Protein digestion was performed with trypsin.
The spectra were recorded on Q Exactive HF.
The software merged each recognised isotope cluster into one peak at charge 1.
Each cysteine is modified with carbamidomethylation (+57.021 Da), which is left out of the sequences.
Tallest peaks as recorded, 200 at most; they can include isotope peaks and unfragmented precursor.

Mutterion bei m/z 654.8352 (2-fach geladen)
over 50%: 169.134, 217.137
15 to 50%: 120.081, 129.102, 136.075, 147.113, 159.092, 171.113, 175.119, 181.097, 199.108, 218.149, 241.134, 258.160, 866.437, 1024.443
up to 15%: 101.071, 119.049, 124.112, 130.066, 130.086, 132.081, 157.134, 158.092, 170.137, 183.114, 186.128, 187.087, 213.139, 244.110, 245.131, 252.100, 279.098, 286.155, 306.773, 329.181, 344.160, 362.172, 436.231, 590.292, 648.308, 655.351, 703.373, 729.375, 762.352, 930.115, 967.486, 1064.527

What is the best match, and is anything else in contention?
LMPTYLGWEAK
Match probability: 99%

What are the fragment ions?
| m/z | ion |
|---|---|
| 129.102 | y1-H2O |
| 130.086 | y1-NH3 |
| 136.075 | imm. Y |
| 147.113 | y1 |
| 159.092 | imm. W |
| 217.137 | a2 |
| 218.149 | y2 |
| 245.131 | b2 |
| 329.181 | y3-H2O |
| 344.160 | internal PTY-H2O |
| 362.172 | internal PTY |
| 590.292 | y5 |
| 703.373 | y6 |
| 866.437 | y7 |
| 967.486 | y8 |
| 1064.527 | y9 |